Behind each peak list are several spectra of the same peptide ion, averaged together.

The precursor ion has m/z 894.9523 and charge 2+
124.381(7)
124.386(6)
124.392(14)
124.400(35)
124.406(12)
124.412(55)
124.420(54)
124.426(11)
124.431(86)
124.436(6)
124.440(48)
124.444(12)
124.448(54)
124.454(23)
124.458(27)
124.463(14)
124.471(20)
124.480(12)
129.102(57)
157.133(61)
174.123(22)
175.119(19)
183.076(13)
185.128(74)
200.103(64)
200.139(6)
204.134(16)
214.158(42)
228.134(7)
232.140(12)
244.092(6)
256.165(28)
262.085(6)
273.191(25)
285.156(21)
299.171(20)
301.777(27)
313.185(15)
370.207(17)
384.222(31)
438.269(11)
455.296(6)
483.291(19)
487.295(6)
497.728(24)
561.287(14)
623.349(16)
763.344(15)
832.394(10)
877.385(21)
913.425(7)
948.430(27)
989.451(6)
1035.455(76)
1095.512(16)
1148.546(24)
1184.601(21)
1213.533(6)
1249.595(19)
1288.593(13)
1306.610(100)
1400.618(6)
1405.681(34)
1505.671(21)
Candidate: AIAQVGTISANSDET[+27.9949]VGK
ID confidence: high
Runners-up: AIAQVGTISANS[+27.9949]DETVGK - very low
The peaks do not settle the modification site.
PTMs: formylation on T15; Molecular formula: C74H125N21O30; Theoretical neutral mass: 1787.8901 Da; Intensity explained: 44%; Source protein: Chaperonin GroEL (groEL, P0A6F5); Location: 143-160; Organism: Escherichia coli; Order not shown by the fragments: A1-I2, S12-D13, E14-V16, G17-K18
Annotation (best match): [(129.102, "y1-H2O"), (157.133, "a2"), (185.128, "b2"), (204.134, "y2"), (256.165, "b3"), (285.156, "internal QVG"), (299.171, "internal AQV"), (313.185, "internal IAQ"), (384.222, "b4"), (455.296, "a5"), (483.291, "b5"), (561.287, "y5"), (623.349, "b7-H2O"), (763.344, "y7"), (877.385, "y8"), (948.430, "y9"), (1035.455, "y10"), (1148.546, "y11"), (1249.595, "y12"), (1288.593, "y13-H2O"), (1306.610, "y13"), (1405.681, "y14")]

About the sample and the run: The sample originates from Escherichia coli. The technique used to fragment the peptides was HCD.